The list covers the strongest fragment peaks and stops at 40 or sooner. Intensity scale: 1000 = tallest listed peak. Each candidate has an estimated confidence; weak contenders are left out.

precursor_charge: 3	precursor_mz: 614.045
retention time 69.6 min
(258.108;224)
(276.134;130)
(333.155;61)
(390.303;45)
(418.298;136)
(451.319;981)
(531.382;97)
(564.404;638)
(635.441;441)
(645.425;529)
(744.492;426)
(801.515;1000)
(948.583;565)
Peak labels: 451.319 -> y_1, 564.404 -> y_2, 635.441 -> y_3, 418.298 -> b_1, 531.382 -> b_2, 645.425 -> b_3, 744.492 -> b_4, 801.515 -> b_5, 948.583 -> b_6, 390.303 -> a_1, 258.108 -> internal-QE, 276.134 -> internal-FQ, 333.155 -> internal-GFQ
Interpretation: (+304.21)-LLNVGFQEALK(+304.21)
Estimated confidence: 0.99
Competing matches: none
Modifications: a TMTpro tag on the N-terminus and a TMTpro tag on K11; Formula: C73[13C]14H144N16[15N]4O22; Monoisotopic mass: 1839.1115 Da; Explained intensity: 100%; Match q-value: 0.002; Protein match: Beta-1,4-galactosyltransferase 1 (B4GALT1, P15291); Location: 227-237; Observed mass: 1839.113 Da

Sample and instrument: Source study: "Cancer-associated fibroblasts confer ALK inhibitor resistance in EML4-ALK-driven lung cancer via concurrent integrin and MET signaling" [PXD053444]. Species sampled: Homo sapiens. Experimental condition: run type: fraction series; extract: whole proteome (no phospho-enrichment); tmt channels: vehicle (DMSO) or ALK inhibitor (AL1), monoculture or coculture with fibroblasts, 4 replicates each; fraction: 02. Proteins were digested with trypsin. Instrument used: Q Exactive.